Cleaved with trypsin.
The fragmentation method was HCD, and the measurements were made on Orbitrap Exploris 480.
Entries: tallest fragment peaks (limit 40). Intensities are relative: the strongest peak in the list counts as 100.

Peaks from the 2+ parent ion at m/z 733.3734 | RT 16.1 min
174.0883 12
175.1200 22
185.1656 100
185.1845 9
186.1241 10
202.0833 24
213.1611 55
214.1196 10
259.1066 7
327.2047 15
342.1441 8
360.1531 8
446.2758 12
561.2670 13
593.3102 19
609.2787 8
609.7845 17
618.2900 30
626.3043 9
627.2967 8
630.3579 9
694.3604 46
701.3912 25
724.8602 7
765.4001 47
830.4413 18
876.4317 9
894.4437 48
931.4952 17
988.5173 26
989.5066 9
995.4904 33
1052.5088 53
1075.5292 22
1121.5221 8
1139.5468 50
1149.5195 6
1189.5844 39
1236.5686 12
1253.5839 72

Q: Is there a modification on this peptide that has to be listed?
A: Yes, the peptide is modified: oxidation on M10.

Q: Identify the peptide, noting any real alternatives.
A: LVNSGTEATM(+15.99)SALR
Certainty: high
Alternative assignments: n/a

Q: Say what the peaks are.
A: 185.1656 (a2+) | 1253.5839 (y12+) | 213.1611 (b2+) | 1052.5088 (y10+) | 1139.5468 (y11+) | 894.4437 (y8+) | 765.4001 (y7+) | 694.3604 (y6+) | 1189.5844 (y12-CH4SO+) | 995.4904 (y9+) | 618.2900 (y12-H2O++) | 988.5173 (y10-CH4SO+) | 202.0833 (internal NS) | 175.1200 (y1+) | 593.3102 (y5+) | 830.4413 (y8-CH4SO+) | 931.4952 (y9-CH4SO+) | 327.2047 (b3+) | 561.2670 (y11-H2O++) | 174.0883 (internal NS-CO) | 446.2758 (y4+) | 1236.5686 (y12-NH3+) | 214.1196 (internal VN) | 186.1241 (internal VN-CO) | 630.3579 (y6-CH4SO+) | 876.4317 (y8-H2O+) | 627.2967 (y12++) | 360.1531 (internal NSGT) | 1121.5221 (y11-H2O+) | 724.8602 (precursor-NH3++) | 259.1066 (internal NSG)

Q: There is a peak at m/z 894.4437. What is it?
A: Peak m/z 894.4437 -> y8+: the last 8 residues (EATMSALR), charge 1+.